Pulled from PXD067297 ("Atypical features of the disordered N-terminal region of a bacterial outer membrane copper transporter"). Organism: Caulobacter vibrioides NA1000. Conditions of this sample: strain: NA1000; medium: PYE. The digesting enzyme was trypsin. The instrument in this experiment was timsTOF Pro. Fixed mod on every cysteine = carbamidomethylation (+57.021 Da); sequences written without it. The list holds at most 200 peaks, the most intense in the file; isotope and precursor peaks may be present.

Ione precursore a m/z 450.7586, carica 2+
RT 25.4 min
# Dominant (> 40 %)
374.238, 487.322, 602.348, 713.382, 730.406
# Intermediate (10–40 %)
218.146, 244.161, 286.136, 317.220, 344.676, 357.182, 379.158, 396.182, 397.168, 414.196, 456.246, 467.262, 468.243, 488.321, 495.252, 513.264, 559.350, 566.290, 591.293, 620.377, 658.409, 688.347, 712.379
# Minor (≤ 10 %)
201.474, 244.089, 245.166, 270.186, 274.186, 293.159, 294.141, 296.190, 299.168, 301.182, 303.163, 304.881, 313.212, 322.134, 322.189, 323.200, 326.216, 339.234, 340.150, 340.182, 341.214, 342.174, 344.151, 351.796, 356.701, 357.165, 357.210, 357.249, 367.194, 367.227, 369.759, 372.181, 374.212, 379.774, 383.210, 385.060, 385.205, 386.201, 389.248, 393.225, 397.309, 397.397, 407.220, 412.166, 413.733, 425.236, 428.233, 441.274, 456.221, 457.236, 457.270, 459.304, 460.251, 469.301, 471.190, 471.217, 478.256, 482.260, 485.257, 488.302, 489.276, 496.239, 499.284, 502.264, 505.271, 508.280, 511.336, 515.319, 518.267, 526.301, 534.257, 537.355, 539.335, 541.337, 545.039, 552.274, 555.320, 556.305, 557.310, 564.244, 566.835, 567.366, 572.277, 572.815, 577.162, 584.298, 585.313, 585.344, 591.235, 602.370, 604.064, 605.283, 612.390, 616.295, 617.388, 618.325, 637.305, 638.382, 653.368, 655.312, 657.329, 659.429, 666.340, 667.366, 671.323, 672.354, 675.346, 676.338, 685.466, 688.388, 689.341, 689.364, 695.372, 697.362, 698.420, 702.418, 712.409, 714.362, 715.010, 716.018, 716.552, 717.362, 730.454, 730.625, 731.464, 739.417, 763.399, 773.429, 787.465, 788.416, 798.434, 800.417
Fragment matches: y2 +AK 218.146 | y3 +V 317.220 | y4 +G 374.238 | y5 +L 487.322 | y6 +D 602.348 | y7 +Q 730.406 | b3 +GLQ 299.168 | b4 +D 414.196 | b6 +LG 584.298 | y4-NH3 357.210 | y7-NH3 713.382 | y7-H2O^2 356.701 | y8-NH3^2 413.733 | b4-H2O 396.182 | b4-NH3 397.168 | b6-H2O 566.290 | b7-NH3 666.340 | a4 386.201 | a6 556.305 | internal DLG 286.136 | internal LGVA 341.214 | internal DLGV 385.205 | y5 isotope 488.321
Leading candidate: GLQDLGVAK (0.99)
Mods: none | Chemical formula: C39H69N11O13 | Calculated mass: 899.5076 Da | Precursor mass error: -5.5 ppm | Intensity explained: 42% | Bond coverage: 6 of 8 | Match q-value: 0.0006 | Source protein: 6,7-dimethyl-8-ribityllumazine synthase 2 (ribH2, Q9A8J4) | Location: 95-103 | Species: Caulobacter vibrioides | Measured neutral mass: 899.503 Da